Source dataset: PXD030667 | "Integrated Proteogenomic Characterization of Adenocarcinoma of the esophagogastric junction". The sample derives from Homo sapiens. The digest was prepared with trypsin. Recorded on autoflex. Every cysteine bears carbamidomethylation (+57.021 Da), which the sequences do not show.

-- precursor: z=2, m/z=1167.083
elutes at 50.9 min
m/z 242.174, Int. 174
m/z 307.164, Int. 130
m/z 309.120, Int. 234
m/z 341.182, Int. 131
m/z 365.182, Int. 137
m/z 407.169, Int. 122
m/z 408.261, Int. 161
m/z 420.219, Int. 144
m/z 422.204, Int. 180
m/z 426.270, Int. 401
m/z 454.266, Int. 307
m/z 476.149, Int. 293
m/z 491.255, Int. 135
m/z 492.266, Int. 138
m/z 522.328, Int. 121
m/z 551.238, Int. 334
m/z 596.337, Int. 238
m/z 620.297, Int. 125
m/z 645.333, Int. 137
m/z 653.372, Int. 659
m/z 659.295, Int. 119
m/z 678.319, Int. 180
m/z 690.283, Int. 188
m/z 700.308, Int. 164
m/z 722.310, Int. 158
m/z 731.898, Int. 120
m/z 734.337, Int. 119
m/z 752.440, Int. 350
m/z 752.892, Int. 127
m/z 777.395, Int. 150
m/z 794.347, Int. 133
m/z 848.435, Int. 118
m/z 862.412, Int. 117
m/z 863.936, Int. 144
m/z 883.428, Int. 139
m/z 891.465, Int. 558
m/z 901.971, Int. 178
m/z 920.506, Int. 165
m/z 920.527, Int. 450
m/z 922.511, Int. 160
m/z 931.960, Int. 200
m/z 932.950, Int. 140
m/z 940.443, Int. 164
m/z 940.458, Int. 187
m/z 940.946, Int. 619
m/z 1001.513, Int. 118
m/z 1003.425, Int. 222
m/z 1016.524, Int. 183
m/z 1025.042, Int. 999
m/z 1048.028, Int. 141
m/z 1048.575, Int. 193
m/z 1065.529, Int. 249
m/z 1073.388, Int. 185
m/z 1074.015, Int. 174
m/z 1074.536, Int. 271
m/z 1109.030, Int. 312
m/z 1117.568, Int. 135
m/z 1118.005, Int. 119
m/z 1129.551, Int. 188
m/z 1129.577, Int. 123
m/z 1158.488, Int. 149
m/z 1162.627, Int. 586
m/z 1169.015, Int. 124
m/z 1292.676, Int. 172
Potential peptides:
1. VSPGLPS(+79.97)PNLENGAPAVGPVQPR (fairly high)
Chemical formula: C99H162N29O34P | Bond coverage: 9 of 22 | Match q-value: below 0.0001 | Source protein: LIM domain-containing protein 1 (LIMD1, Q9UGP4) | Protein positions: 271-293 | Species: Homo sapiens | Measured neutral mass: 2332.151 Da
Peak annotations: y6 (653.372), y7 (752.440), y9 (920.527), y11 (1048.575), y12 (1162.627), y18(2+) (940.458), y21(2+) (1074.015), y22(2+) (1117.568), b4 (341.182), b5 (454.266), y17-NH3(2+) (883.428), y18-H3PO4(2+) (891.465), y18-NH3(2+) (931.960), y21-H3PO4(2+) (1025.042), y21-NH3(2+) (1065.529), y22-NH3(2+) (1109.030), b7-H2O (700.308), a5 (426.270)